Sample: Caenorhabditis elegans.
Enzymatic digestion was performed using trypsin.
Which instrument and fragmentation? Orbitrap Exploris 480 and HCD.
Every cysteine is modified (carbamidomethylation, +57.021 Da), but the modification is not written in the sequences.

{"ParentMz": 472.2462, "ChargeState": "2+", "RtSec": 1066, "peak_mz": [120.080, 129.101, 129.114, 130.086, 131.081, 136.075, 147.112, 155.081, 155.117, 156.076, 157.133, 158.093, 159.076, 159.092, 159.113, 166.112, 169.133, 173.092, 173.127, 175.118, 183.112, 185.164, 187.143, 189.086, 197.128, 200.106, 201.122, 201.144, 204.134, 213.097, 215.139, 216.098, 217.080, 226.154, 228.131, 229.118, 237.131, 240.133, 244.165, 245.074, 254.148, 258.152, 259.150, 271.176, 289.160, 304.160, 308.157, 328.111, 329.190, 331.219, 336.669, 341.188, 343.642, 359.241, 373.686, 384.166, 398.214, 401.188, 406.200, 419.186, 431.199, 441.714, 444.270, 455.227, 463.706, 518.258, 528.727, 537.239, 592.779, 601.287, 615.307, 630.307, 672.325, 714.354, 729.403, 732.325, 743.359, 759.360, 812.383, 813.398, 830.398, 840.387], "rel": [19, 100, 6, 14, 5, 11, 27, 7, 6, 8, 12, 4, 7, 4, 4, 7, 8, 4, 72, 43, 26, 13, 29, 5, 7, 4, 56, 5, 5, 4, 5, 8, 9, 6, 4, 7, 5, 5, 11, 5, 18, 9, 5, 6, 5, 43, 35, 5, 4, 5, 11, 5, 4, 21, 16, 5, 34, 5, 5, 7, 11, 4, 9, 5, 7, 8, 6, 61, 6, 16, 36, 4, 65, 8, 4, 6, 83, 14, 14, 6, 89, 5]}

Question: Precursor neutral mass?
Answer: It is 942.478 Da, since (m/z − 1.00728) × 2 gives that value.

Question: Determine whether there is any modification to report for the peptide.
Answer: No, none.

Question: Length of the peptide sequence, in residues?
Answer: Number of residues: 9.

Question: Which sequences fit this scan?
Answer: LSAGPVDER (prob. 0.99)

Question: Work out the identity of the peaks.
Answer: y8 (830.398), y7 (743.359), a2 (173.127), y6 (672.325), b2 (201.122), y1 (175.118), y2 (304.160), y5 (615.307), y5^2 (308.157), b2-H2O (183.112), b3-H2O (254.148), y8-H2O (812.383), y6^2 (336.669), a3 (244.165), DE-CO internal (217.080), SAG internal (216.098), PV-CO internal (169.133), y4 (518.258), SA internal (159.076), y3 (419.186), GP internal (155.081), PV internal (197.128), R immonium (129.114), SA-CO internal (131.081), DE internal (245.074), y1-NH3 (158.093)